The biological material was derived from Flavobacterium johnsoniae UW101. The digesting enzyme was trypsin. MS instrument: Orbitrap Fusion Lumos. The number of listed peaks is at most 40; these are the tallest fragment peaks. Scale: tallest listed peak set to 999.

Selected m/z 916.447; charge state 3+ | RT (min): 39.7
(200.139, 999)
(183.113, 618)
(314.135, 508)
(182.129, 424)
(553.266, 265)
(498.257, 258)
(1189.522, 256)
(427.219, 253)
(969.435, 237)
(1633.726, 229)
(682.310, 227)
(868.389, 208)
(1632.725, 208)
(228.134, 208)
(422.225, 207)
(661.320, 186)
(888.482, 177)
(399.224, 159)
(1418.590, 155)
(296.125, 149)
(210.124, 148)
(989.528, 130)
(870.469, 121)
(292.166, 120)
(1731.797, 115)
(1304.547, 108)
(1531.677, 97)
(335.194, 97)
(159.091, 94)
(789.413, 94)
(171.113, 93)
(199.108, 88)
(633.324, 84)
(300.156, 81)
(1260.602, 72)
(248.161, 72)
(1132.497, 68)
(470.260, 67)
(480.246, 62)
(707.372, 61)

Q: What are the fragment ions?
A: 248.161 (y2+ +TK), 335.194 (y3+ +S), 422.225 (y4+ +S), 553.266 (y5+ +M), 682.310 (y6+ +E), 868.389 (y7+ +W), 969.435 (y8+ +T), 1132.497 (y9+ +Y), 1189.522 (y10+ +G), 1304.547 (y11+ +D), 1418.590 (y12+ +N), 1531.677 (y13+ +L), 1632.725 (y14+ +T), 1731.797 (y15+ +V), 1260.602 (y22++), 228.134 (b2+ +QV), 210.124 (b2-H2O+), 707.372 (b7-H2O+), 200.139 (a2+), 171.113 (int PT-CO), 199.108 (int PT), 292.166 (int YK), 296.125 (int PTD-H2O), 300.156 (int DLA), 314.135 (int PTD), 427.219 (int PTDL), 498.257 (int PTDLA), 661.320 (int PTDLAY), 159.091 (immonium W), 1633.726 (y14+ iso1)

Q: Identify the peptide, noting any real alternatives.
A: QVPTDLAYKVTLNDGYTWEMSSTK
Probability correct: 99%

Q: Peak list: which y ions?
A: y2, y3, y4, y5, y6, y7, y8, y9, y10, y11, y12, y13, y14, y15 and y22.

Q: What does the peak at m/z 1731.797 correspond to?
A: m/z 1731.797 is y15+: the last 15 residues (VTLNDGYTWEMSSTK), charge 1+.